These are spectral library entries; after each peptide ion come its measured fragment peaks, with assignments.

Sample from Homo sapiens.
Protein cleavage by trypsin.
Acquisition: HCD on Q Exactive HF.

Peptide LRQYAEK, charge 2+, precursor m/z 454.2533
70.066 12
72.082 20
84.045 11 imm(E-H2O)
84.082 75 imm(K-NH3)
84.597 3
86.097 25 imm(L/I)
101.072 4 imm(Q)
101.108 5 imm(K)
102.056 32 imm(E)
112.088 4 imm(R-NH3)
113.072 5
115.087 6
129.103 87 y1-H2O
130.050 3
130.087 73 y1-NH3
130.098 3
136.076 10 imm(Y)
140.107 15
147.113 100 y1
158.092 3
170.191 4
175.120 12
201.088 5 int(AE)
222.125 3
240.135 14
253.166 16 b2-NH3
258.145 34 y2-H2O
267.164 22
270.193 9 b2
276.156 19 y2
281.162 5 b4++
302.682 18
303.221 3
303.264 4
316.681 6 b5++
347.193 9 y3
381.225 4 b3-NH3
397.714 3 y6++
398.254 10 b3
405.752 10
420.756 3
421.258 12
436.194 3
436.742 3
444.242 3
445.250 15 precursor-H2O++
510.257 3 y4
533.321 11 a4
544.294 4 b4-NH3
561.315 28 b4
564.204 3
588.360 3
604.358 27 a5
621.296 4 y5-NH3
632.353 59 b5
638.319 3 y5
691.405 4
692.402 7
733.399 31 a6
744.382 3
761.395 65 b6
777.392 3 y6-NH3
778.426 5
779.408 12
Match probability: 99%

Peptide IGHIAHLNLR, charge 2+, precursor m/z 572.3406
80.378 5
84.045 3
84.082 15
86.097 16 imm(L/I)
110.072 49 imm(H)
120.081 4
129.102 5
136.076 6
138.067 4
140.107 25
157.134 4
158.093 3 y1-NH3
166.062 3
175.120 30 y1
183.077 3
195.088 12 int(GH)
200.140 3 int(LN-CO)
223.156 14 int(HI-CO)
228.135 3 int(LN)
251.151 13 int(HI)
260.114 5
269.108 8
272.173 5
280.177 3 a3
284.197 3
288.204 5 y2
303.252 14
304.178 3
308.173 83 b3
322.188 4 int(HIA)
340.142 4
361.184 3
379.208 6 int(GHIA)
393.262 11 a4
402.248 6 y3
418.759 4 y7++
421.258 12 b4
436.235 3 int(AHLN)
464.295 3
464.775 3
487.290 41 y8++
492.292 10 b5
498.286 4
515.335 15 y4
515.801 32 y9++
541.283 20
546.304 3
549.289 3
549.791 4
563.341 5 precursor-H2O++
563.829 3 precursor-NH3++
652.389 40 y5
658.394 3
677.345 5
687.375 4
706.393 4 y6-NH3
723.428 100 y6
836.512 48 y7
856.472 3 b8
874.407 3
891.533 4
917.453 3
973.565 3 y8
1042.512 6
Match probability: 99%

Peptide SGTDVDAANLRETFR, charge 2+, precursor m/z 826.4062
140.107 13
145.061 3 b2
158.092 3 y1-NH3
175.119 26 y1
206.589 4
206.615 4
206.716 2
206.738 2
246.108 2 b3
298.212 2
303.238 4
343.124 6 b4-H2O
343.198 2
361.136 10 b4
423.237 9 y3
432.206 4 a5
442.199 4 b5-H2O
459.744 3 y7-NH3++
460.205 5 b5
503.777 3 y8++
530.288 2 y9-H2O++
539.295 100 y9++
552.279 5 y4
557.219 2 b6-H2O
575.229 3 b6
596.806 3 y10++
646.344 47 y11++
651.346 3
691.353 5 y5-NH3
727.383 4
755.385 2
783.348 4
795.403 2
804.402 12
808.405 3
808.895 3
811.390 2
811.900 3
817.402 15 precursor-H2O++
817.899 21 precursor-NH3++
868.464 3
907.460 3
918.480 9 y7-NH3
946.507 3
954.541 2
989.521 10 y8-NH3
1022.488 3
1060.554 7 y9-NH3
1061.570 3
1090.133 3
1100.532 3 b11
1135.570 5
1175.588 15 y10-NH3
1185.578 3
1192.610 3 y10
1229.568 3 b12
1274.643 4 y11-NH3
1307.710 5
1319.683 3
1330.630 4 b13
1389.672 3 y12-NH3
1449.706 4 a14
1477.700 5 b14
1495.704 4
Match probability: 99%

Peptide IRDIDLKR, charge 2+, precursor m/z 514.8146
72.082 7
84.082 19 imm(K-NH3)
86.097 34 imm(L/I)
112.087 6 imm(R-NH3)
113.071 5
115.087 8
126.092 9
128.698 8
128.710 4
129.103 19
136.076 6
140.107 19
147.113 3
154.086 9
158.093 5 y1-NH3
171.150 7
175.119 100 y1
216.470 4
225.124 6
241.154 6
253.166 18 b2-NH3
257.161 4 y4-H2O++
270.193 8 b2
272.166 6
286.183 3 y2-NH3
288.204 9
290.171 5
303.216 5 y2
303.262 4
316.175 4
348.156 4
368.190 5 b3-NH3
385.219 13 b3
399.271 6 y3-NH3
416.299 55 y3
429.245 4
440.250 5
449.760 5 y7-NH3++
458.268 4 y7++
465.239 7
484.800 7
486.281 4
496.803 4
497.307 6
497.792 7
505.810 9 precursor-H2O++
506.303 48 precursor-NH3++
531.323 4 y4
567.302 12
596.307 4 b5-NH3
613.332 65 b5
630.391 7
644.416 11 y5
713.428 4
726.408 7 b6
741.426 4 y6-H2O
742.417 9 y6-NH3
743.435 8
759.439 23 y6
801.459 6
832.415 4
854.510 38 b7
856.502 6
898.513 5 y7-NH3
Match probability: 99%

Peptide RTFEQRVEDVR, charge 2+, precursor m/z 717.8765
115.087 2
140.107 6
157.109 6 y1-H2O
175.119 15 y1
179.459 3
179.479 2
179.585 2
209.104 3
216.667 2
244.093 3
274.187 100 y2
303.204 2
303.258 2
304.205 3
342.130 2
343.161 3
389.213 8 y3
454.191 4
456.295 13
534.266 5 b4
571.333 2
581.286 7 b9++
590.289 3
630.824 4 b10++
639.825 33 y10++
672.441 3
672.820 2
674.831 7
675.331 7
677.355 4
678.848 4
680.829 4
681.326 6
685.863 17
687.860 23
689.831 5
690.337 8
695.864 12
696.865 22
699.869 4
700.359 11
700.857 14
708.871 48 precursor-H2O++
709.366 100 precursor-NH3++
742.457 6
764.439 3
812.396 3
881.477 5
901.488 4 y7
915.428 5
979.431 4
1009.529 2
1046.543 6 b8
1047.531 5
1063.557 5
1100.587 2
1119.558 5
1120.533 2
1143.554 4 b9-H2O
1144.543 15 b9-NH3
1161.566 29 b9
1228.660 3
1260.634 3 b10
1278.637 3 y10
Match probability: 99%

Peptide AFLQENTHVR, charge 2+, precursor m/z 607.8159
84.046 6 imm(E-H2O)
84.081 14
86.097 49 imm(L/I)
98.157 4
101.071 12 imm(Q)
110.072 3 imm(H)
120.081 49 imm(F)
126.092 2
129.102 11
131.118 10
140.107 19
154.087 4
175.119 31 y1
191.118 90 a2
216.649 8
219.113 90 b2
225.125 6
233.165 10 int(FL-CO)
242.150 27 int(LQ)
258.110 6 int(QE)
261.162 6 int(FL)
274.188 18 y2
287.177 3
303.242 11
332.196 14 b3
343.577 3
349.224 4
371.192 4 int(LQE)
411.247 16 y3
424.708 6
425.199 5
433.214 14 y7-H2O++
433.711 32 y7-NH3++
442.221 13 y7++
481.246 14
490.255 4 y8-NH3++
498.763 34 y8++
512.294 15 y4
544.291 12
563.788 2 y9-NH3++
572.296 9 y9++
576.809 3
590.291 3
598.827 4
599.313 6
626.337 40 y5
669.432 3
723.332 3
737.373 8 y6-H2O
738.360 8 y6-NH3
755.379 92 y6
848.410 4
849.395 3
865.426 8 y7-H2O
866.413 27 y7-NH3
883.438 100 y7
941.506 3
947.577 4
961.492 3
974.583 2
978.511 3 y8-H2O
979.500 9 y8-NH3
980.517 3
996.521 55 y8
Match probability: 99%